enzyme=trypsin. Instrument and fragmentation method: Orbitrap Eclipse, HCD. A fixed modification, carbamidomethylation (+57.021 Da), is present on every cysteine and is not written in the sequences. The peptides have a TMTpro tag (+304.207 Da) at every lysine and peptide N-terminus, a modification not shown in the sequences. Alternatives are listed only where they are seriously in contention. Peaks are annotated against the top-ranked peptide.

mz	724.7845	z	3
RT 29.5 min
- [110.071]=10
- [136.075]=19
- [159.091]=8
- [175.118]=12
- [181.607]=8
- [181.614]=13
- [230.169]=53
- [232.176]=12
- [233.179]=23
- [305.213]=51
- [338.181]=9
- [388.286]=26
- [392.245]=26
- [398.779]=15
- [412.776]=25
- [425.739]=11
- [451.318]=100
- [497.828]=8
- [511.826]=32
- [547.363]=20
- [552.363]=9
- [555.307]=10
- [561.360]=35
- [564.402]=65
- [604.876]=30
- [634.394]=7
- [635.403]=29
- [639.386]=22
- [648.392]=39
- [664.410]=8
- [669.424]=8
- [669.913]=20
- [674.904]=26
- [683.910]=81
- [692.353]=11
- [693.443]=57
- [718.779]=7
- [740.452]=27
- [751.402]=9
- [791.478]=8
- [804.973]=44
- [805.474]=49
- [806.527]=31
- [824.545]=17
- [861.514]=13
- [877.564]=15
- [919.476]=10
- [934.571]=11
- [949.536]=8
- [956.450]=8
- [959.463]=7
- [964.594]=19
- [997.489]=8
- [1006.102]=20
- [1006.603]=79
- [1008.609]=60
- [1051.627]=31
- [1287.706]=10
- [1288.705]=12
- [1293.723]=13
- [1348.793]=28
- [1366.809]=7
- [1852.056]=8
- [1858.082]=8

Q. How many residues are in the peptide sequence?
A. Length: 11 residues.

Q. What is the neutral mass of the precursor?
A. That works out to 2171.332 Da: (m/z − 1.00728) × 3.

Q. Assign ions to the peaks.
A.
451.318,y1 +K
564.402,y2 +L
693.443,y3 +E
806.527,y4 +I
392.245,b1 +S
1366.809,b7
683.910,b7^2+
740.452,b8^2+ +I
804.973,b9^2+ +E
861.514,b10^2+ +L
1348.793,b7-H2O
674.904,b7-H2O^2+
718.779,precursor-H2O^3+
305.213,cleaved tag
805.474,b9^2+ isotope

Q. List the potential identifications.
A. SSINDKIIELK
Chance of being right: 95%

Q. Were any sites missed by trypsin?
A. 1, C-terminal to K6.

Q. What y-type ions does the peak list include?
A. y1, y2, y3 and y4.

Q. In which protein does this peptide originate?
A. Sterol regulatory element-binding protein 2 (SREBF2, Q12772), residues 344 to 354; number of other genes with the same peptide: 1.